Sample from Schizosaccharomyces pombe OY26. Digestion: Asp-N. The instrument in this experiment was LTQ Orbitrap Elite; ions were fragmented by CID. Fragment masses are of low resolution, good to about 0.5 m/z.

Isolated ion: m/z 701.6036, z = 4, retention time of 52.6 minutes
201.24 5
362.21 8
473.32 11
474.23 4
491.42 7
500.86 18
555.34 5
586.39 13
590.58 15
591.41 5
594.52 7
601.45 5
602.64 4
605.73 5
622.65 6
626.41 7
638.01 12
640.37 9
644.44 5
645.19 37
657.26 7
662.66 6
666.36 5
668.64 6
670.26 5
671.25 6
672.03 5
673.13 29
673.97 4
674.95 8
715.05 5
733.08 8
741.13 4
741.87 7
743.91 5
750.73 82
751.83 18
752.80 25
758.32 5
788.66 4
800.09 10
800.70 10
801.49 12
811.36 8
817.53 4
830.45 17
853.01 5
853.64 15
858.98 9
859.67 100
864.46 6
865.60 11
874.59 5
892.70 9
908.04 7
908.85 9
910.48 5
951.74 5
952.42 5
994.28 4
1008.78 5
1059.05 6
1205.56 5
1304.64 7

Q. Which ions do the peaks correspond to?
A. 201.24 = a2, 362.21 = y3, 473.32 = y4-H2O or y9²⁺, 491.42 = y4, 500.86 = y14³⁺, 590.58 = y5, 591.41 = y5 iso1, 638.01 = y12²⁺, 673.13 = y19³⁺, 750.73 = y14²⁺, 800.09 = y15²⁺, 817.53 = y7, 830.45 = y23³⁺, 864.46 = y16²⁺, 865.60 = b16²⁺, 874.59 = y8, 908.04 = y17²⁺, 951.74 = y18²⁺, 1008.78 = y19²⁺, 1205.56 = b11, 1304.64 = b12

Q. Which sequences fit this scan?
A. {"DISSKQENSSEVPKAEEAGKVVESQK": "99%"}

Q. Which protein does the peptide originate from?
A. La protein homolog (sla1, P87058), residues 12 to 37.

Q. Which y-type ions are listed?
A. y3, y4, y5, y7, y8, y12, y14, y15, y16, y17, y18, y19 and y23.

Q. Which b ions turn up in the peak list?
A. b11, b12 and b16.